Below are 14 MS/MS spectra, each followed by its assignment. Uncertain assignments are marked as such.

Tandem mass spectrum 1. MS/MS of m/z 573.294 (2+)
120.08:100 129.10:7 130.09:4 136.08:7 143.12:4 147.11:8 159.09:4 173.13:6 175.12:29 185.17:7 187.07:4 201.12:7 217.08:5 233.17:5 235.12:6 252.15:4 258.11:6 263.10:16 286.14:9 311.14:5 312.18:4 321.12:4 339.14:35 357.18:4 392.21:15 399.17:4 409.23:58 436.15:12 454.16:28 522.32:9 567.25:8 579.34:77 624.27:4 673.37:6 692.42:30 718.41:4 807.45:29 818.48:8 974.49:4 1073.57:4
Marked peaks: 120.08 imm. F; 136.08 imm. Y; 175.12 y1; 235.12 int PH; 263.10 int FD; 286.14 int DLG; 311.14 a2; 312.18 y2; 321.12 b2-H2O; 339.14 b2; 392.21 y3-NH3; 409.23 y3; 436.15 b3-H2O; 454.16 b3; 522.32 y4; 567.25 b4; 579.34 y5; 624.27 b5; 692.42 y6; 807.45 y7
Rank 1: [Formyl]-YFDLGLPHR, 85% or none of these, 15%
Monoisotopic mass: 1144.5665 Da
Share of listed intensity explained: 82%
Protein match: Cytosolic isocitrate dehydrogenase [NADP] (CICDH, Q9SRZ6)
Precursor neutral mass: 1144.573 Da
Order not shown by the fragments: Y1-F2

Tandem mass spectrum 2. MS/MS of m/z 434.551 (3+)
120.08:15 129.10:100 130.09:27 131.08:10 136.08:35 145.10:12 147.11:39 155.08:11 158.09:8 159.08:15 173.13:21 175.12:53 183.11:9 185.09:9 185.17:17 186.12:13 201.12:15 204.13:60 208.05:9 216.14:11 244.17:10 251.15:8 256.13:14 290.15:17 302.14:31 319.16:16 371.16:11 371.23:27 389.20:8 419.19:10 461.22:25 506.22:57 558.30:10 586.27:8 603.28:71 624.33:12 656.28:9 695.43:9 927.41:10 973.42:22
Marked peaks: 158.09 y1-NH3; 173.13 a2; 175.12 y1; 183.11 b2-H2O; 201.12 b2; 256.13 int APS; 290.15 y2; 302.14 y5++; 371.16 int PSS[Formyl]A; 419.19 y3; 506.22 y4; 586.27 y11-NH3++; 603.28 y5; 973.42 y9
Rank 1: ISKPSS[Formyl]APSEDR, 50% or ISKPS[Formyl]SAPSEDR, 35% or none of these, 15%
The fragments leave the site open.
Precursor neutral mass: 1300.631 Da

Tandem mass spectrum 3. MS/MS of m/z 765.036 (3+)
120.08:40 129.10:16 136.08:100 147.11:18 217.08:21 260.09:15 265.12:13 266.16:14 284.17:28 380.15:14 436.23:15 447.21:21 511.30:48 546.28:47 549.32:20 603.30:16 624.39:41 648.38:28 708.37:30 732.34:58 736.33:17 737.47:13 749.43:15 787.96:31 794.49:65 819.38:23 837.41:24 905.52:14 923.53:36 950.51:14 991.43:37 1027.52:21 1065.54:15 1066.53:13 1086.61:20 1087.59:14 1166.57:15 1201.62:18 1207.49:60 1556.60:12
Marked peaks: 120.08 imm. F; 129.10 y1-H2O; 136.08 imm. Y; 147.11 y1; 217.08 int ES; 266.16 y2-H2O; 284.17 y2; 380.15 int TDY; 447.21 b4-H2O; 511.30 y5; 546.28 b5-H2O; 603.30 b6-H2O; 624.39 y6; 732.34 b7-H2O; 737.47 y7; 794.49 y8; 819.38 b8-H2O; 905.52 y9-H2O; 923.53 y9; 991.43 b10; 1086.61 y10; 1201.62 y11; 1207.49 b12
Rank 1: M[Oxidation]AVFVGESGD[Dehydrated]TDYEGLLGGLHK, 25% or M[Oxidation]AVFVGE[Dehydrated]SGDTDYEGLLGGLHK, 15% or M[Oxidation]AVFVGESGDT[Dehydrated]DYEGLLGGLHK, 15% or M[Oxidation]AVFVGES[Dehydrated]GDTDYEGLLGGLHK, 15% or none of these, 30%
The fragments leave the site open.
Precursor neutral mass: 2292.086 Da

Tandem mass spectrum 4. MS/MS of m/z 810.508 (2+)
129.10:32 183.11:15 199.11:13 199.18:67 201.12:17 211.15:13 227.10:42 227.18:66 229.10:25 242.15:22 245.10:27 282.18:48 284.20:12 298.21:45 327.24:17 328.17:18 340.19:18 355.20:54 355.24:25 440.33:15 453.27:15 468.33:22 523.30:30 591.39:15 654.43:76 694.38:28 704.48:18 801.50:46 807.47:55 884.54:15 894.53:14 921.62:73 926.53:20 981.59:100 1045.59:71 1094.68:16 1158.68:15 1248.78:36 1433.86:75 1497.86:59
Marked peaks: 129.10 y1-H2O; 183.11 b2-H2O; 201.12 b2; 282.18 b3-H2O; 801.50 prec-NH3++; 921.62 y9; 1248.78 y12
Rank 1: VTVAPMVPPIVLAIAK with an M+1 precursor, 60% or none of these, 40%
Precursor neutral mass: 1619.001 Da (M+1 peak)

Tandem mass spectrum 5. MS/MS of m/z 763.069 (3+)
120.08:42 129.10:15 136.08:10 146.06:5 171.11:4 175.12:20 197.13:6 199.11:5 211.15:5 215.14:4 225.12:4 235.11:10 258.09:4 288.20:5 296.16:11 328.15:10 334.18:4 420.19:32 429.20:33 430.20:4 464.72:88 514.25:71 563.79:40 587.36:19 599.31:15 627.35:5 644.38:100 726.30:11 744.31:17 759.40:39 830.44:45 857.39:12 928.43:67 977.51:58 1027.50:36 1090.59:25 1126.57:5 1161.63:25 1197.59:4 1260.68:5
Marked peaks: 120.08 imm. F; 171.11 int VA; 175.12 y1; 197.13 int TL-H2O; 199.11 int PT; 215.14 int TL; 288.20 y2; 587.36 y5; 627.35 y6-NH3; 644.38 y6; 726.30 b7-H2O; 744.31 b7; 759.40 y7; 830.44 y8; 857.39 b8; 928.43 b9; 977.51 y9; 1027.50 b10; 1090.59 y10; 1126.57 b11; 1161.63 y11; 1197.59 b12; 1260.68 y12
Rank 1: M[Oxidation]PD[Dehydrated]VAMTLAVVALFADGPTTIR, 35% or MPD[Dehydrated]VAM[Oxidation]TLAVVALFADGPTTIR, 25% or M[Oxidation]PDVAMT[Dehydrated]LAVVALFADGPTTIR, 20% or none of these, 20%
The fragments leave the site open.
Precursor neutral mass: 2286.185 Da

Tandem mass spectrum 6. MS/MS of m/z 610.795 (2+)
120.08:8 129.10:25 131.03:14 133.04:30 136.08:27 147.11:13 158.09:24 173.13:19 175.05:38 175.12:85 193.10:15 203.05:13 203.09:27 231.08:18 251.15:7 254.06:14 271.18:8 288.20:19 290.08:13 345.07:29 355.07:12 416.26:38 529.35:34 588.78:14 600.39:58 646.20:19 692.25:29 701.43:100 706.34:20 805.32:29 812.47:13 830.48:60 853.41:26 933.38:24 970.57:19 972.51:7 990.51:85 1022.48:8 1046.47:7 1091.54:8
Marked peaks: 133.04 imm. C(cam); 158.09 y1-NH3; 175.12 y1; 203.09 a2; 231.08 b2; 271.18 y2-NH3; 288.20 y2; 290.08 int C[Carbamidomethyl]E; 416.26 y3; 529.35 y4; 600.39 y5; 692.25 b6; 701.43 y6; 805.32 b7; 812.47 y7-H2O; 830.48 y7; 933.38 b8; 972.51 y8-H2O; 990.51 y8; 1046.47 b9
Rank 1: M[Oxidation]T[Dehydrated]C[Carbamidomethyl]ETAIQLR, 90%
Monoisotopic mass: 1219.5689 Da
Share of listed intensity explained: 67%
Precursor neutral mass: 1219.575 Da
Order not shown by the fragments: M1-T2

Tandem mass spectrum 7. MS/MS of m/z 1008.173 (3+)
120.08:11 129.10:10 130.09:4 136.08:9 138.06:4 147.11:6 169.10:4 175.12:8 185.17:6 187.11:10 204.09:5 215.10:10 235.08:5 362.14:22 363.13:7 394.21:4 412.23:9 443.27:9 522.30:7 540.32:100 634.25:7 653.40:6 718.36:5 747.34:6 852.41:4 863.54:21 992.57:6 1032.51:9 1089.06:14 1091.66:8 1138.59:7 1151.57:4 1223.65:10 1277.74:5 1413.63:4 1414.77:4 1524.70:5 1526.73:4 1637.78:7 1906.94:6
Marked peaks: 129.10 y1-H2O; 130.09 y1-NH3; 147.11 y1; 169.10 int PA; 187.11 a2; 215.10 b2; 235.08 int M[Oxidation]S; 362.14 b3; 394.21 int PPAGA; 443.27 y5; 540.32 y6; 634.25 b6; 653.40 y7; 747.34 b7; 863.54 y9; 992.57 y10; 1032.51 y20++; 1089.06 y21++; 1091.66 y11; 1138.59 y22++; 1223.65 y24++; 1277.74 y13
Rank 1: DVM[Oxidation]SQGLVLC[Carbamidomethyl]ASSEDHSVVEPLLPPAGAK, 99%
Monoisotopic mass: 3021.4787 Da
Share of listed intensity explained: 72%
Precursor neutral mass: 3021.497 Da
Order not shown by the fragments: D1-V2, S4-Q5, C10-H16, S17-V18, P21-L22, P25-A28

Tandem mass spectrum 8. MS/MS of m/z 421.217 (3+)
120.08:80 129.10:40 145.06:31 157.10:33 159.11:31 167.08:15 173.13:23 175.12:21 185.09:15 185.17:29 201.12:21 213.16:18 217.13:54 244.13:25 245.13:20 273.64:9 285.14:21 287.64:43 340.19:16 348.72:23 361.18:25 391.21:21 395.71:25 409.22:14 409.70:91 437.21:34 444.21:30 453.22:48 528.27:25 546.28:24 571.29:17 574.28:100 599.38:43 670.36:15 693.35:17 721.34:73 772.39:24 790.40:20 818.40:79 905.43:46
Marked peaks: 120.08 imm. F; 129.10 int GV-CO; 145.06 b2; 157.10 int GV; 167.08 int SP-H2O; 173.13 int LS-CO; 175.12 y1; 185.09 int SP; 185.17 int VL-CO; 201.12 int LS; 213.16 int VL; 217.13 int PF-CO; 244.13 b3; 245.13 int PF; 285.14 int FH; 287.64 y4++; 361.18 y5++; 409.70 y6++; 437.21 y3; 444.21 y7-H2O++; 453.22 y7++; 574.28 y4; 670.36 b7-H2O; 721.34 y5; 818.40 y6; 905.43 y7
Rank 1: SGVLSPFHFS[Formyl]R, 50% or SGVLS[Formyl]PFHFSR, 20% or none of these, 30%
The fragments leave the site open.
Precursor neutral mass: 1260.629 Da

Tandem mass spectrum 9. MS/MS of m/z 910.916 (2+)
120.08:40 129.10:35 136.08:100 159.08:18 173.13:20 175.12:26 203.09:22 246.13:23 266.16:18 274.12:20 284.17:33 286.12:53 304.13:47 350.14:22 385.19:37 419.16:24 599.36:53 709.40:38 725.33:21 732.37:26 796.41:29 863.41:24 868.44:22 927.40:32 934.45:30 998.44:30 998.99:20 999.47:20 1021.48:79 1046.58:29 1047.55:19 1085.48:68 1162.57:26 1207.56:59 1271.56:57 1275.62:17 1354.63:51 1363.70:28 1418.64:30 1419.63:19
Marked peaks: 120.08 imm. F; 175.12 y1; 203.09 b2; 274.12 int AMA; 286.12 b3-H2O; 304.13 b3; 385.19 b4-H2O; 725.33 y6; 732.37 y7-CH4SO; 863.41 y8-CH4SO; 927.40 y8; 934.45 y9-CH4SO; 998.44 y9; 1021.48 y10-CH4SO; 1085.48 y10; 1207.56 y11-CH4SO; 1271.56 y11; 1354.63 y12-CH4SO; 1418.64 y12
Rank 1: AMTVFWSAMAQSM[Oxidation]TSR, 95% or AMTVFWSAM[Oxidation]AQSMTSR, 5%
The fragments leave the site open.
Monoisotopic mass: 1819.8055 Da
Share of listed intensity explained: 55%
Precursor neutral mass: 1819.817 Da
Order not shown by the fragments: A1-M2, M9-A10, Q11-S15

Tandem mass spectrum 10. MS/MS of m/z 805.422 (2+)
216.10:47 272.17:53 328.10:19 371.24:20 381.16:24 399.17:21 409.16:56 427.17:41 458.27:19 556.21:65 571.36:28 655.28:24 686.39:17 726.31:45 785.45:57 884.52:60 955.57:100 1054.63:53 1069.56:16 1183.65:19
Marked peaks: 272.17 y2; 328.10 b3; 371.24 y3; 399.17 a4; 409.16 b4-H2O; 427.17 b4; 458.27 y4; 556.21 b5; 571.36 y5; 655.28 b6; 686.39 y6; 726.31 b7; 785.45 y7; 884.52 y8; 955.57 y9; 1054.63 y10
Rank 1: C[Pyro-carbamidomethyl]PSVEVAVVDISVPR, 70% or none of these, 30%
Precursor neutral mass: 1608.829 Da

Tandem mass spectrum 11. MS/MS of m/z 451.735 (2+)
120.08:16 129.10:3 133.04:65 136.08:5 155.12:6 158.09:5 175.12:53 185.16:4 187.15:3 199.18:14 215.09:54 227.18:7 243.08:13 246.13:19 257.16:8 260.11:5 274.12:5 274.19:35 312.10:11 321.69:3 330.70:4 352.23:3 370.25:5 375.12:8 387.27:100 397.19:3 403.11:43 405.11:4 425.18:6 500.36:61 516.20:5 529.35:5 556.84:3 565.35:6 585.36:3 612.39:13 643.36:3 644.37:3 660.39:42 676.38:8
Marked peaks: 133.04 imm. C(cam); 158.09 y1-NH3; 175.12 y1; 199.18 int IL-CO; 215.09 a2; 227.18 int IL; 243.08 b2; 246.13 int C[Carbamidomethyl]I-CO; 257.16 y2-NH3; 260.11 int VC[Carbamidomethyl]; 274.12 int C[Carbamidomethyl]I; 274.19 y2; 330.70 y5++; 370.25 y3-NH3; 375.12 a3; 387.27 y3; 403.11 b3; 500.36 y4; 516.20 b4; 643.36 y5-NH3; 660.39 y5
Rank 1: C[Pyro-carbamidomethyl]VC[Carbamidomethyl]ILVR, 75% or none of these, 25%
Precursor neutral mass: 901.455 Da

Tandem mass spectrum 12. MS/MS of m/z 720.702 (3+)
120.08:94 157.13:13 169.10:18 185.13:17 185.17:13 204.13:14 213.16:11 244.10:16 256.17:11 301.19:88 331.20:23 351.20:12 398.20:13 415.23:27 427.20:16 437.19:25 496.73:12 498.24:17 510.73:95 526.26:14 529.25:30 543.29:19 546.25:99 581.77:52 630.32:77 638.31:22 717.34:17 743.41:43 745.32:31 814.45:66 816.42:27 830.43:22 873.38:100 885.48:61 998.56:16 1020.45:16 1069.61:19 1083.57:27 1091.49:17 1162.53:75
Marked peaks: 120.08 imm. F; 157.13 int AL-CO; 185.13 int AL; 204.13 y2; 244.10 int DQ; 256.17 int AAL; 301.19 y3; 415.23 y4; 526.26 y5-NH3; 529.25 b5; 543.29 y5; 630.32 y6; 743.41 y7; 814.45 y8; 873.38 b8; 885.48 y9; 998.56 y10; 1020.45 b9; 1069.61 y11; 1091.49 b10; 1162.53 b11
Rank 1: M[Oxidation]AT[Dehydrated]NLTDQFAALAALSQNPGK, 55% or M[Oxidation]ATNLTD[Dehydrated]QFAALAALSQNPGK, 15% or M[Oxidation]ATNLT[Dehydrated]DQFAALAALSQNPGK, 10% or none of these, 20%
The fragments leave the site open.
Precursor neutral mass: 2159.084 Da

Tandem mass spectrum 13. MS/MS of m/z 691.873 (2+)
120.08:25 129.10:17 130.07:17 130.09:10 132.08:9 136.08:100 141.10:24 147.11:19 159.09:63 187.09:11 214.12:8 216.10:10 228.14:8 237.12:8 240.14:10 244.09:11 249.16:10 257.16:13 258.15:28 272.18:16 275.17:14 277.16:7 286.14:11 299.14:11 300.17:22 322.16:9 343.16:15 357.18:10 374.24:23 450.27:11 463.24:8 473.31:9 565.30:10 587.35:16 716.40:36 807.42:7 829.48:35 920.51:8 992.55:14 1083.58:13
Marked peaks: 120.08 imm. F; 129.10 y1-H2O; 130.09 y1-NH3; 136.08 imm. Y; 147.11 y1; 159.09 imm. W; 272.18 a2; 277.16 y2-NH3; 300.17 b2; 450.27 y4; 463.24 b3; 565.30 y5; 807.42 y7; 920.51 y8; 1083.58 y9
Rank 1: IWYLLEN[Deamidated]GVFK, 98%
Monoisotopic mass: 1381.7282 Da
Share of listed intensity explained: 48%
Precursor neutral mass: 1381.731 Da
Order not shown by the fragments: I1-W2, L5-E6, G8-F10

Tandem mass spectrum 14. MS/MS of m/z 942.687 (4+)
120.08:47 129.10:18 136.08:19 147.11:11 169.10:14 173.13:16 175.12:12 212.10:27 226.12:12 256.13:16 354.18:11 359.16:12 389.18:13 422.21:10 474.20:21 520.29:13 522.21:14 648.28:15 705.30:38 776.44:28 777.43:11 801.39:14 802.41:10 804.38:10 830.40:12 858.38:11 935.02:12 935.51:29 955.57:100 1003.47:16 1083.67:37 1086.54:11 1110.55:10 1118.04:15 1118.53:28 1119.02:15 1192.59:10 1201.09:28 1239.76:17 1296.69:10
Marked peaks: nothing assigned
Rank 1: unassigned
Precursor neutral mass: 3766.719 Da

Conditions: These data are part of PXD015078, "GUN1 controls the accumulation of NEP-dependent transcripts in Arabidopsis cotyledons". Sample organism: Arabidopsis thaliana. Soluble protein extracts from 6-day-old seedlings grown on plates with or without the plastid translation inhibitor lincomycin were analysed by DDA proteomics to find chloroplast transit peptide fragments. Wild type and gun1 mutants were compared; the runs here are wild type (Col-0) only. Soluble proteins from ground 6 DAS seedlings in HEPES buffer, short SDS-PAGE, in-gel trypsin digestion; nanoLC on a 40 cm C18 column, 60 min gradient, Q Exactive HF DDA (top 30). The proteins were cleaved with trypsin.